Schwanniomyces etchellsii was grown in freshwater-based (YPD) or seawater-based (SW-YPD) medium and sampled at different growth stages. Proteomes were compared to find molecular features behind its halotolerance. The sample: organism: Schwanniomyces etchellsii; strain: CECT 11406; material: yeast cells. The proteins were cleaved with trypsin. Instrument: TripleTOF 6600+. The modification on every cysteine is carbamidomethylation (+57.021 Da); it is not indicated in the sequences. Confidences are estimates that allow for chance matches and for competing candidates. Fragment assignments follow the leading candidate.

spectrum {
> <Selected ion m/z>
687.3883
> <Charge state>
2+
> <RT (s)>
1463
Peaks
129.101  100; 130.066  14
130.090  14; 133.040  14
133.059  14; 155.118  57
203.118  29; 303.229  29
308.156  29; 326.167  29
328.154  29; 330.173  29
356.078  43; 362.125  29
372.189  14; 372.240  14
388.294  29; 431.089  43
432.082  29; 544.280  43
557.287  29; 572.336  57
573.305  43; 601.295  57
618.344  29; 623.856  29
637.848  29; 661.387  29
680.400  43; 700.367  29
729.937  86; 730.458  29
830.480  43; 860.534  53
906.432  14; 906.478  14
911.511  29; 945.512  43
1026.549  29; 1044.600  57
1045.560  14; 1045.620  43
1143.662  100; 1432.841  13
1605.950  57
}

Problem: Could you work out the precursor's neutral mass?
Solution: 1372.762 Da, obtained as 2 × (m/z − 1.00728).

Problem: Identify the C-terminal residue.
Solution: That is lysine (K).

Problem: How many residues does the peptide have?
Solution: Peptide length = 12 residues.

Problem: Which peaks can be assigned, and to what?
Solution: y1-H2O at 129.101, a2 at 203.118, y3 at 388.294, b5 at 544.280, y10++ at 572.336, y5 at 618.344, y11++ at 637.848, y8 at 945.512, y9 at 1044.600, y10 at 1143.662

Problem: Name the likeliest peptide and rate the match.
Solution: {"VMVVDVIDDKLK": "near certain"}

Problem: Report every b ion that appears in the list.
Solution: b5.

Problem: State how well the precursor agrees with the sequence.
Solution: -1.1 ppm, based on a calculated m/z of 687.3891.

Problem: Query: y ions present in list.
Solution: y3, y5, y8, y9, y10 and y11.